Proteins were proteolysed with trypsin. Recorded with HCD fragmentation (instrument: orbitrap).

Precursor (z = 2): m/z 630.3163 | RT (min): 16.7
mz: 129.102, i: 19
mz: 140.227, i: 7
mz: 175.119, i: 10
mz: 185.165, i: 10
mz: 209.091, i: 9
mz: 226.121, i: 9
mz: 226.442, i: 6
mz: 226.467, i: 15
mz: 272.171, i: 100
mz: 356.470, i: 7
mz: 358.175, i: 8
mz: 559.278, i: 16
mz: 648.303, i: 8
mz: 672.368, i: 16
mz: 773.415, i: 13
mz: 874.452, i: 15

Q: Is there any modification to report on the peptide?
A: None to report.

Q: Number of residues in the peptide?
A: It contains 13 residues.

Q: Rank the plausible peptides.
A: AGEGATTIATDPR
Assignment confidence: 99%
Not ruled out: -

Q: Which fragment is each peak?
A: 175.12: y(1) | 272.17: y(2) | 559.28: y(5) | 672.37: y(6) | 773.42: y(7) | 874.45: y(8)

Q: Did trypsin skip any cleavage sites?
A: Missed cleavages: none.

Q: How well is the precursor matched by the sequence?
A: m/z calculated: 630.3149. Resulting error: +2.1 ppm.

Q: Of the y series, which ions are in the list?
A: y1, y2, y5, y6, y7 and y8.